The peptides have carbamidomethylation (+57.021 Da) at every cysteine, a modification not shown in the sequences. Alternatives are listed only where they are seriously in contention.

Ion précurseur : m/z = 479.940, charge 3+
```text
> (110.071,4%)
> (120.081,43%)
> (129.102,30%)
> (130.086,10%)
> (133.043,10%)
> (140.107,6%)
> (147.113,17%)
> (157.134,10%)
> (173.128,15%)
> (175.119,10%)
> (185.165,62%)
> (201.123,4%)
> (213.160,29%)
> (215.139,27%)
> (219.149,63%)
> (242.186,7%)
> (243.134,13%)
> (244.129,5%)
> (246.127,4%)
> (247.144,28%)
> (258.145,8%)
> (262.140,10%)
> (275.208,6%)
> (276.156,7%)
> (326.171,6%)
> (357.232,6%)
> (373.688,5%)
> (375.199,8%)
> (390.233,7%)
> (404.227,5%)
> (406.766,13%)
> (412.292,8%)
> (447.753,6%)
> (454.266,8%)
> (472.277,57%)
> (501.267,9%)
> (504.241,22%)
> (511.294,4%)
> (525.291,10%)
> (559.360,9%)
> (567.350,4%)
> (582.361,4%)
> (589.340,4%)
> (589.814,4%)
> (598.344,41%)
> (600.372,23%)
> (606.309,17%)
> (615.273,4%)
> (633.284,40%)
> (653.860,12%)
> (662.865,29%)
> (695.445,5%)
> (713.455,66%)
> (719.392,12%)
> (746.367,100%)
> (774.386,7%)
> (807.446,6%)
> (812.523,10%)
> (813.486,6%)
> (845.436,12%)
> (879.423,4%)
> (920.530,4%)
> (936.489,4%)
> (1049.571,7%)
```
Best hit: LESK[+56.0262]IREHLEK (0.75)
Neutral mass: 1436.798 Da
Interpreted peaks: y1 = 147.113, y2 = 276.156, y9++ = 598.344, y10++ = 662.865, b2 = 243.134, b8 = 1049.571, b8++ = 525.291, y1-H2O = 129.102, y1-NH3 = 130.086, y2-H2O = 258.145, y9-H2O++ = 589.340, y10-H2O++ = 653.860, b7-H2O++ = 447.753, a2 = 215.139, Imm-H = 110.071

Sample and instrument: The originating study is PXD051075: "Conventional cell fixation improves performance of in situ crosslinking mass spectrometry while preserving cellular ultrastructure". The study's record names Escherichia coli and Homo sapiens. Digestion protease: trypsin. Setup: Orbitrap Eclipse, HCD.